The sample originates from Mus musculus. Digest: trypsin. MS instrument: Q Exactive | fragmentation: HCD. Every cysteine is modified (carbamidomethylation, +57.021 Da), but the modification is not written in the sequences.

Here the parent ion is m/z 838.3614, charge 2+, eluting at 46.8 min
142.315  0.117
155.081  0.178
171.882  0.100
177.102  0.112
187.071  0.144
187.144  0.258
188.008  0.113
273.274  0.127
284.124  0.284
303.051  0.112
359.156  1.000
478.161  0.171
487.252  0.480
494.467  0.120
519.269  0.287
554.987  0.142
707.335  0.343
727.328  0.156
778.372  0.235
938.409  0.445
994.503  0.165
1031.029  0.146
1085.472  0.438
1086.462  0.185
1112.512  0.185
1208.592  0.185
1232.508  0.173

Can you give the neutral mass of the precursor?
The value is 1674.708 Da, the product of (m/z − 1.00728) and 2.

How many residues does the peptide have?
15 residues.

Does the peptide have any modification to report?
Yes. Present: oxidation on M5.

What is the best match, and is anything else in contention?
#1 ITDNM[Oxidation]FCAGYKPGEG (confidence 0.99)

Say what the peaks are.
359.156: y4, 487.252: y5, 938.409: y9, 1085.472: y10, 707.335: y7, 284.124: internal PGE, 187.144: a2, 778.372: y8, 155.081: internal PG, 1232.508: y11, 478.161: internal TDNM[Oxidation], 187.071: y2-H2O

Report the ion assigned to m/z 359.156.
m/z 359.156 = y4; the last 4 residues (PGEG), charge 1+.